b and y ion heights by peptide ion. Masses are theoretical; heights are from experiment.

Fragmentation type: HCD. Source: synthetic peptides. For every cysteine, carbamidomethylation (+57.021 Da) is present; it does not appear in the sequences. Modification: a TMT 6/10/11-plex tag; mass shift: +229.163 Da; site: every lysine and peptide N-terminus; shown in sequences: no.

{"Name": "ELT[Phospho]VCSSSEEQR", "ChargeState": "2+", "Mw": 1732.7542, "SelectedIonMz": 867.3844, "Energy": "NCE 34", "msms": [[175.119, 450, "y1"], [303.178, 800, "y2"], [359.213, 1000, "b1"], [432.220, 280, "y3"], [472.297, 540, "b2"], [561.263, 40, "y4"], [648.295, 90, "y5"], [735.327, 120, "y6"], [752.379, 40, "b4"], [822.359, 240, "y7"], [912.410, 40, "b5"], [982.389, 470, "y8"], [1081.458, 630, "y9"]]}

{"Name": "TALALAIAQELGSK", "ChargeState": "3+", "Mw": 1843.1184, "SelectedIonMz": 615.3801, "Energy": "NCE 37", "msms": [[331.218, 10, "b1"], [376.276, 200, "y1"], [402.255, 30, "b2"], [463.308, 250, "y2"], [515.339, 90, "b3"], [520.329, 900, "y3"], [586.376, 370, "b4"], [633.413, 420, "y4"], [699.460, 440, "b5"], [762.456, 180, "y5"], [770.497, 1000, "b6"], [883.581, 220, "b7"], [890.514, 80, "y6"], [954.619, 130, "b8"], [961.552, 60, "y7"], [1082.677, 10, "b9"]]}

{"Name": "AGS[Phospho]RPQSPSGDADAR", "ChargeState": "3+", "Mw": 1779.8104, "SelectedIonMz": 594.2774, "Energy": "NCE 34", "msms": [[175.119, 80, "y1"], [246.156, 1000, "y2"], [341.168, 10, "b4^2"], [394.680, 30, "y8^2"], [432.220, 100, "y4"], [589.282, 10, "b9^2"], [604.269, 10, "y6"], [628.803, 20, "y12^2"], [675.306, 40, "b11^2"], [691.301, 20, "y7"], [768.338, 130, "b13^2"], [788.353, 70, "y8"], [875.385, 20, "y9"], [1100.497, 40, "y11"]]}

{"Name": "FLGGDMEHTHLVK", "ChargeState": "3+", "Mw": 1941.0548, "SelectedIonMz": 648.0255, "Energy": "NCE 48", "msms": [[363.247, 30, "y4^2"], [376.276, 700, "y1"], [377.239, 480, "b1"], [475.344, 680, "y2"], [490.323, 220, "b2"], [547.344, 110, "b3"], [558.771, 50, "b8^2"], [588.428, 380, "y3"], [604.366, 90, "b4"], [609.295, 10, "b9^2"], [719.393, 1000, "b5"], [725.487, 90, "y4"], [826.535, 20, "y5"], [850.433, 190, "b6"], [979.476, 260, "b7"], [1116.535, 20, "b8"]]}

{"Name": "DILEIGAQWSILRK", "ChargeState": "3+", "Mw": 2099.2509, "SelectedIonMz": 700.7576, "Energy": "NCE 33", "msms": [[345.197, 1000, "b1"], [376.276, 607, "y1"], [458.281, 322, "b2"], [532.377, 89, "y2"], [571.365, 232, "b3"], [580.361, 71, "y7^2"], [615.880, 89, "y8^2"], [644.390, 214, "y9^2"], [765.454, 179, "y11^2"], [813.492, 214, "b5"], [821.996, 411, "y12^2"], [845.577, 71, "y5"], [862.998, 179, "b13^2"], [870.513, 250, "b6"], [878.538, 607, "y13^2"], [941.551, 143, "b7"], [1031.656, 125, "y6"], [1069.609, 107, "b8"], [1159.715, 54, "y7"], [1230.752, 54, "y8"], [1287.773, 161, "y9"], [1400.858, 54, "y10"]]}

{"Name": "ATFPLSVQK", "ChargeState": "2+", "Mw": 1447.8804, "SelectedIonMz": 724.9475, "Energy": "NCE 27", "msms": [[301.207, 570, "b1"], [376.276, 360, "y1"], [402.255, 530, "b2"], [450.789, 110, "y6^2"], [504.334, 320, "y2"], [524.324, 60, "y7^2"], [549.323, 1000, "b3"], [603.403, 130, "y3"], [646.376, 70, "b4"], [690.435, 260, "y4"], [759.460, 160, "b5"], [846.492, 90, "b6"], [900.572, 870, "y6"], [945.561, 100, "b7"], [1047.640, 150, "y7"], [1073.619, 90, "b8"], [1148.688, 190, "y8"]]}

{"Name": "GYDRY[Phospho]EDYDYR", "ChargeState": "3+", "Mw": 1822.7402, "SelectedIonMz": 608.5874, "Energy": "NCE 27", "msms": [[175.119, 10, "y1"], [338.182, 600, "y2"], [565.282, 30, "b3"], [604.745, 130, "b7^2"], [616.273, 30, "y4"], [630.240, 30, "y8^2"], [686.276, 20, "b8^2"], [743.790, 1000, "b9^2"], [825.322, 10, "b10^2"]]}

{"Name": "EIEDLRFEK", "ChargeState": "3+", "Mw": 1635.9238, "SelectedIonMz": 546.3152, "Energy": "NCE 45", "msms": [[253.163, 390, "y2^2"], [359.213, 660, "b1"], [376.276, 350, "y1"], [404.748, 40, "y4^2"], [461.290, 890, "y5^2"], [472.297, 280, "b2"], [493.279, 30, "b6^2"], [505.318, 280, "y2"], [518.803, 30, "y6^2"], [583.324, 20, "y7^2"], [601.339, 300, "b3"], [639.866, 40, "y8^2"], [652.387, 490, "y3"], [716.366, 1000, "b4"], [829.450, 70, "b5"]]}

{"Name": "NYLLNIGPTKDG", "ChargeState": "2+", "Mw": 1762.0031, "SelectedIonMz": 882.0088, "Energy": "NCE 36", "msms": [[344.213, 210, "b1"], [507.276, 710, "b2"], [548.324, 170, "y3"], [620.361, 760, "b3"], [649.372, 40, "y4"], [733.445, 470, "b4"], [746.425, 410, "y5"], [786.979, 90, "b10^2"], [803.446, 1000, "y6"], [844.493, 310, "b11^2"], [847.488, 830, "b5"], [916.530, 230, "y7"], [960.572, 290, "b6"], [1017.593, 160, "b7"], [1030.573, 250, "y8"], [1143.657, 140, "y9"], [1215.693, 20, "b9"], [1256.741, 60, "y10"], [1419.804, 10, "y11"]]}

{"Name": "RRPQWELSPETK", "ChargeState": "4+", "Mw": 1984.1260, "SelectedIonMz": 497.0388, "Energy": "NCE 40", "msms": [[239.165, 30, "y2^2"], [256.499, 20, "b4^3"], [271.690, 10, "b2^2"], [318.526, 30, "b5^3"], [352.213, 280, "y4^2"], [361.540, 350, "b6^3"], [376.276, 580, "y1"], [384.246, 70, "b4^2"], [386.271, 30, "b1"], [399.235, 60, "b7^3"], [428.245, 60, "b8^3"], [460.596, 30, "b9^3"], [477.323, 1000, "y2"], [541.806, 930, "b6^2"], [598.349, 230, "b7^2"], [606.366, 350, "y3"], [641.865, 300, "b8^2"], [690.391, 10, "b9^2"], [703.419, 110, "y4"], [754.912, 40, "b10^2"], [1082.606, 30, "b6"]]}

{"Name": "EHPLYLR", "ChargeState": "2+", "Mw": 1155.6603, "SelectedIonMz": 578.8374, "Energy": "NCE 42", "msms": [[175.119, 840, "y1"], [288.203, 130, "y2"], [353.708, 180, "b4^2"], [359.213, 670, "b1"], [435.240, 90, "b5^2"], [451.266, 80, "y3"], [496.272, 1000, "b2"], [564.350, 20, "y4"], [593.324, 100, "b3"], [661.403, 490, "y5"], [706.409, 150, "b4"], [798.462, 360, "y6"], [869.472, 80, "b5"]]}

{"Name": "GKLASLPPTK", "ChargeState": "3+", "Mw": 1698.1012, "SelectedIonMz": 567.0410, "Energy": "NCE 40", "msms": [[287.192, 30, "b1"], [287.692, 250, "y3^2"], [322.728, 60, "b2^2"], [336.218, 320, "y4^2"], [376.276, 320, "y1"], [379.270, 140, "b3^2"], [414.789, 430, "b4^2"], [458.305, 1000, "b5^2"], [477.323, 230, "y2"], [514.847, 340, "b6^2"], [563.373, 30, "b7^2"], [574.376, 780, "y3"], [644.450, 80, "b2"], [671.429, 960, "y4"], [757.534, 70, "b3"], [784.513, 40, "y5"], [828.571, 160, "b4"], [871.545, 110, "y6"], [915.603, 290, "b5"], [942.582, 30, "y7"], [1028.687, 110, "b6"], [1055.666, 10, "y8"]]}

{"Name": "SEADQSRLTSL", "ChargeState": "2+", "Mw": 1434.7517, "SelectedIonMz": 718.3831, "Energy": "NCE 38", "msms": [[132.102, 50, "y1"], [219.134, 180, "y2"], [317.202, 180, "b1"], [320.182, 40, "y3"], [446.245, 300, "b2"], [502.254, 380, "b7^2"], [517.282, 220, "b3"], [558.796, 40, "b8^2"], [589.367, 30, "y5"], [609.320, 100, "b9^2"], [632.309, 1000, "b4"], [652.836, 200, "b10^2"], [676.399, 70, "y6"], [760.367, 280, "b5"], [804.457, 700, "y7"], [847.399, 140, "b6"], [919.484, 60, "y8"], [990.521, 160, "y9"], [1119.564, 90, "y10"]]}